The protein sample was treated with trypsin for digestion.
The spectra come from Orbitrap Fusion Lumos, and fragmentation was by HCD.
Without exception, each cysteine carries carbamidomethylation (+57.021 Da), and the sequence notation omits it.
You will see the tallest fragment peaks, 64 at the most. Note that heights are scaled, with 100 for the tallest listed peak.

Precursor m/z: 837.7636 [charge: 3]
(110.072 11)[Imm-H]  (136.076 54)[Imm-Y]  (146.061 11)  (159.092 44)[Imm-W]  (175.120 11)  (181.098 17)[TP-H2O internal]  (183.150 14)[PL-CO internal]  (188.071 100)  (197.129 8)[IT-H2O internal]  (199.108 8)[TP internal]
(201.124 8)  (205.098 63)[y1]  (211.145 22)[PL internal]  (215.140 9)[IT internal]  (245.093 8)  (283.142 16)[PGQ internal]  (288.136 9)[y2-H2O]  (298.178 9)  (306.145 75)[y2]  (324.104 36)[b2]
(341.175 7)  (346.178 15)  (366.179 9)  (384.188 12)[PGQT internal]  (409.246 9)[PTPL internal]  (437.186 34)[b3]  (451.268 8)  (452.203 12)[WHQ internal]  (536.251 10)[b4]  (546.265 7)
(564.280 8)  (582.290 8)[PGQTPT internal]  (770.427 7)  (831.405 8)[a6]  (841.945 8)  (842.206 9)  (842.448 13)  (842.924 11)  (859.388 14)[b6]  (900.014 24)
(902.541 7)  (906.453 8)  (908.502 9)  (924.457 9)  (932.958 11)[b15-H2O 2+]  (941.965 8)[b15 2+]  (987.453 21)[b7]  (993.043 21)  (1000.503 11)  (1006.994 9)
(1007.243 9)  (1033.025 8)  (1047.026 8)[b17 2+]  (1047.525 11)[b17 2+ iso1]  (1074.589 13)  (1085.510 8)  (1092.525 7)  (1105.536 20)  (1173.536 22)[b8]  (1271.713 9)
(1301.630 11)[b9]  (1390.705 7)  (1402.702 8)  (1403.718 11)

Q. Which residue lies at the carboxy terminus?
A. W, tryptophan.

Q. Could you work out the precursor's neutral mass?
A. M = (m/z − 1.00728) × 3 = 2510.269 Da.

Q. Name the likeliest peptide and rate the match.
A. YCLVWHQWKPGQTPTPLITW [0.99]